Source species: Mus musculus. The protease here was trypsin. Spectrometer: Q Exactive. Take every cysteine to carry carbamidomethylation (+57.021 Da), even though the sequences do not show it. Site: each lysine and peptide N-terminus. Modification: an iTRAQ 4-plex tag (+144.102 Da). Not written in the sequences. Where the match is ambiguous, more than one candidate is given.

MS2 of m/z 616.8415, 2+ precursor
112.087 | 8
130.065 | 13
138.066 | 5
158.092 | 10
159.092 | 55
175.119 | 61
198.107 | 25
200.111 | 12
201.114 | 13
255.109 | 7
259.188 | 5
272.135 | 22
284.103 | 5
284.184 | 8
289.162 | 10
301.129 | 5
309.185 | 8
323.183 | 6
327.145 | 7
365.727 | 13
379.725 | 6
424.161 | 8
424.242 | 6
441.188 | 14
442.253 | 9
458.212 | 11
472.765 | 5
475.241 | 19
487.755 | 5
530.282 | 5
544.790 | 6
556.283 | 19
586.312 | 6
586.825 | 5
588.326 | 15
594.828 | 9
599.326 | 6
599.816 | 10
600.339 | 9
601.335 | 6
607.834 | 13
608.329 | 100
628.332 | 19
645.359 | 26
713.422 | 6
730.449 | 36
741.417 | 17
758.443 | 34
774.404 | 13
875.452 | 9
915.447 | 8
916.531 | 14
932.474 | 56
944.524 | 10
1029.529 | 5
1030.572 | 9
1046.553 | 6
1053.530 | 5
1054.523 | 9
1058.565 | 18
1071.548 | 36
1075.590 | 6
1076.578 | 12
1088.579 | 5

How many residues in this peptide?
The peptide is 8 residues long.

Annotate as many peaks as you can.
y1 (175.119); y2 (289.162); y3 (475.241); y4 (588.326); y5 (774.404); y6 (875.452); y7 (932.474); b4 (645.359); b4++ (323.183); b5 (758.443); b5++ (379.725); b6 (944.524); b6++ (472.765); b7 (1058.565); y1-NH3 (158.092); y2-NH3 (272.135); y3-NH3 (458.212); y7-NH3 (915.447); b3-NH3 (442.253); b4-NH3 (628.332); b5-NH3 (741.417); a5 (730.449); a6 (916.531); a7 (1030.572); prec-H2O++ (607.834); prec-NH3++ (608.329); int WN (301.129); imm. R-NH3 (112.087); imm. W (159.092)

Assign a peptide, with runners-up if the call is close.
{"RGTWIWNR": "99%"}

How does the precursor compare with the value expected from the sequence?
The theoretical m/z is 616.8421, which gives an error of -0.9 ppm.

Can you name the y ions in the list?
y1, y2, y3, y4, y5, y6 and y7.

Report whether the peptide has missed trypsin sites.
Missed cleavages: 1; C-terminal to R1.